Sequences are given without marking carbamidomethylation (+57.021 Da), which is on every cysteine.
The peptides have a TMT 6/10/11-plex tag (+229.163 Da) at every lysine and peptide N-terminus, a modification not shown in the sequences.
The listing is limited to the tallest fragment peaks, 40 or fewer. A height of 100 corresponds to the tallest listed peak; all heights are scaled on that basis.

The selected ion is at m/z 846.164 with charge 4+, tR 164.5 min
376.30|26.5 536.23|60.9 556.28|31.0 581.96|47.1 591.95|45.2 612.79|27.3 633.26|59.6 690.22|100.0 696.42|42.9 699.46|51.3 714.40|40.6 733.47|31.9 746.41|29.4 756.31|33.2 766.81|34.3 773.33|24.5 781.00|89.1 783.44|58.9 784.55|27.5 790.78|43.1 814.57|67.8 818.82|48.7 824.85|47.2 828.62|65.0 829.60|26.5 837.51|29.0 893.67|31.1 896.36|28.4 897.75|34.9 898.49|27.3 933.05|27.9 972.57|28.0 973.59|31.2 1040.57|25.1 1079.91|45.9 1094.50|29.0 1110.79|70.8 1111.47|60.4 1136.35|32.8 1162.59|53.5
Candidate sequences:
* EAGGTTTSNNPEEATLQNLLAQESCCK | 0.90
Chemical formula: C132[13C]8H231N37[15N]2O53S2
Theoretical neutral mass: 3380.6230 Da
Explained intensity: 38%
Bonds covered: 11 of 26
Protein: Tesmin (TESMIN, Q9Y4I5)
Protein positions: 162-188
Measured neutral mass: 3380.627 Da
Fragment assignments:
ion	m/z
y1	376.30
y2	536.23
y8++	612.79
y3	696.42
b6	746.41
y4	783.44
y4 isotope	784.55
y13++	897.75
y14++	933.05
y6	1040.57
b19++	1079.91
y7-NH3	1094.50
y17++	1110.79
y7	1111.47
b20++	1136.35
b10	1162.59

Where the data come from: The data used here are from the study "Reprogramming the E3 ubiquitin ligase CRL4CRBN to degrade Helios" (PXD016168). Sampled organism(s): Homo sapiens. Digestion was done with trypsin. Instrument and fragmentation method: Orbitrap Fusion Lumos, CID. Fragment masses are of low resolution, good to about 0.5 m/z.